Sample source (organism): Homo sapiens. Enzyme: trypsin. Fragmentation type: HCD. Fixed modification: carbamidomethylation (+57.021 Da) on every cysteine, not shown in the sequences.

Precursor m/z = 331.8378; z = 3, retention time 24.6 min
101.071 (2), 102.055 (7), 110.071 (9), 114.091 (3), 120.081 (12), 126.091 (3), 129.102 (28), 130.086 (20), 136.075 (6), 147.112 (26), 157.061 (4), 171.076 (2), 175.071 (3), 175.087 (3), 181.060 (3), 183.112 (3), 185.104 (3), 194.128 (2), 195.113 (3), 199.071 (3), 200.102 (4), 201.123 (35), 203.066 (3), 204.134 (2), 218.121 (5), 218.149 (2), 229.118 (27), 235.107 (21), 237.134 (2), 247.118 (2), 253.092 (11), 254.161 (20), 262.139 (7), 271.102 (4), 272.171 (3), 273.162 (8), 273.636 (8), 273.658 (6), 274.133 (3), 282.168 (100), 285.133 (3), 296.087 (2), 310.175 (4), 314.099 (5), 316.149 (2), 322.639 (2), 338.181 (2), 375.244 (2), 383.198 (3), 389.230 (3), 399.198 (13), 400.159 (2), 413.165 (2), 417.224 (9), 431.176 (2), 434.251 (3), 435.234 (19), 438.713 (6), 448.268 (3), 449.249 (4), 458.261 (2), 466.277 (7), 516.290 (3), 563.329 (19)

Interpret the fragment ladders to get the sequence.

Precursor m/z = 331.8378, charge = 3+, neutral mass = 992.492 Da.

The y ions, taken from the C-terminus, build up from water plus a proton (19.018):
y1 147.112: +128.094 = K
y2 310.175: +163.063 = Y
y3 466.277: +156.102 = R
y4 563.329: +97.052 = P
MH+ - last y ion: 430.17 = a gap, not read here

b fragments, read from the N-terminus, starting with one proton (1.007):
b2 229.118: +228.111 = a gap (could be D + L/I, or E + V, or M + P, in either order)
b3 316.149: +87.031 = S
b4 431.176: +115.027 = D

From these steps alone: [228.111 Da]SDPRYK.

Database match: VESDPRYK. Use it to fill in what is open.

VE accounts for the 228.111 gap (calc. 228.111).
The peptide's calculated mass is 992.493 Da.

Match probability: 99%
Assigned peaks: 282.17 y4^2+; 201.12 a2; 129.10 y1-H2O; 229.12 b2; 147.11 y1; 130.09 y1-NH3; 254.16 internal PR; 563.33 y4; 417.22 internal PRY; 466.28 y3; 102.06 immonium E; 136.08 immonium Y; 438.71 y7-H2O^2+; 273.66 y4-NH3^2+; 449.25 y3-NH3; 310.18 y2; 448.27 y3-H2O; 203.07 internal SD; 175.07 internal SD-CO; 383.20 y6^2+; 316.15 b3; 431.18 b4; 413.17 b4-H2O